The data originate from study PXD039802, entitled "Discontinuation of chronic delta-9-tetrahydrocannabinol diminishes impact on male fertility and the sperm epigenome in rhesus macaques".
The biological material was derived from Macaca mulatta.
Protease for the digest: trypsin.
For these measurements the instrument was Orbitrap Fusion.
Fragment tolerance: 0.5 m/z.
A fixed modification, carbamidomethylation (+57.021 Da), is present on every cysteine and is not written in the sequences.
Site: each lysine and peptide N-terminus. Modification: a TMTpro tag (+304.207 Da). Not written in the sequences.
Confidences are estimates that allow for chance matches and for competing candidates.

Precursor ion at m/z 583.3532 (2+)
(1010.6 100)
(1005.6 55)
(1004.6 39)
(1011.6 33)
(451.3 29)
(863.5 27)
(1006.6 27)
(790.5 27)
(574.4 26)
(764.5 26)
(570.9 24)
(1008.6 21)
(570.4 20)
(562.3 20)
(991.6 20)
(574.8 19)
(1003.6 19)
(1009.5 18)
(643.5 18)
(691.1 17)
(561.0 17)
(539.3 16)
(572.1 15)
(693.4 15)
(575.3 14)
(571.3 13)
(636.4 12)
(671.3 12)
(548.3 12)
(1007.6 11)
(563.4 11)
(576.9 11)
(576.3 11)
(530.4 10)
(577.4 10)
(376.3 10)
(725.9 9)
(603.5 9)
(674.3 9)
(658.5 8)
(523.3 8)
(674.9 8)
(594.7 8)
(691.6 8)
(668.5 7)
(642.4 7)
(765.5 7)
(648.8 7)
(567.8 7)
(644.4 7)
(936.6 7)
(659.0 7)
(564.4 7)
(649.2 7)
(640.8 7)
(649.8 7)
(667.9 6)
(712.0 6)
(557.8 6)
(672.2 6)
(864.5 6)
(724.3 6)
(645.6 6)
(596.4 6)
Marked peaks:
- 530.4: y5
- 643.5: y6 +L
- 790.5: y7 +F
- 376.3: b1 +A
- 523.3: b2 +F
- 636.4: b3 +L
- 693.4: b4 +G
- 764.5: b5 +A
- 863.5: b6 +V
- 991.6: b7 +Q
- 574.4: p-18(2+)
- 644.4: y6 13C
- 765.5: b5 13C
- 864.5: b6 13C
Peptide: AFLGAVQR [near certain]
Calculated monoisotopic mass: 1164.6940 Da
Precursor error: -1.8 ppm
Explained intensity: 22%
Order not shown by the fragments: none